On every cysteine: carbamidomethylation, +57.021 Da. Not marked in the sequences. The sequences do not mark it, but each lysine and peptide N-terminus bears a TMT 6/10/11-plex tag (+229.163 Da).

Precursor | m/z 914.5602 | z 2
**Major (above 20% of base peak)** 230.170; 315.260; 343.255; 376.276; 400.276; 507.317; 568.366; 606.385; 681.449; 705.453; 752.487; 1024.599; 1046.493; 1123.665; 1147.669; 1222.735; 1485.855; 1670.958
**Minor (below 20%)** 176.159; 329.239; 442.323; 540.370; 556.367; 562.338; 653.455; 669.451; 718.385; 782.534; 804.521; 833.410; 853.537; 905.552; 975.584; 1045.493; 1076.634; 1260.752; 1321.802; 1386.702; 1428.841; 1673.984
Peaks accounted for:
376.276	y1
507.317	y2
606.385	y3
705.453	y4
804.521	y5
975.584	y7
1076.634	y8
1147.669	y9
1260.752	y10
1428.841	y12
1485.855	y13
343.255	b1
400.276	b2
568.366	b4
681.449	b5
752.487	b6
853.537	b7
1024.599	b9
1123.665	b10
1222.735	b11
1321.802	b12
315.260	a1
540.370	a4
653.455	a5
905.552	precursor-H2O^2
230.170	intact tag
Likeliest peptide: LGPALATGNVVVMK
Reliability: 99%
Alternatives: none close
Theoretical neutral mass: 1827.1058 Da
Share of listed intensity explained: 77%
Backbone bonds with an ion: 11 of 13
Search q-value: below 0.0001
Source protein: Aldehyde dehydrogenase domain-containing protein (ALDH2, A0ABI8ADG5)
Protein positions: 196-209
Neutral mass: 1827.106 Da
Residues the ladder does not order: P3-A4, G8-N9

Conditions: Organism(s): Felis catus. Conditions of this sample: material: kidney medulla. Enzyme used for proteolysis: trypsin. Instrument for these spectra: Orbitrap Fusion Lumos.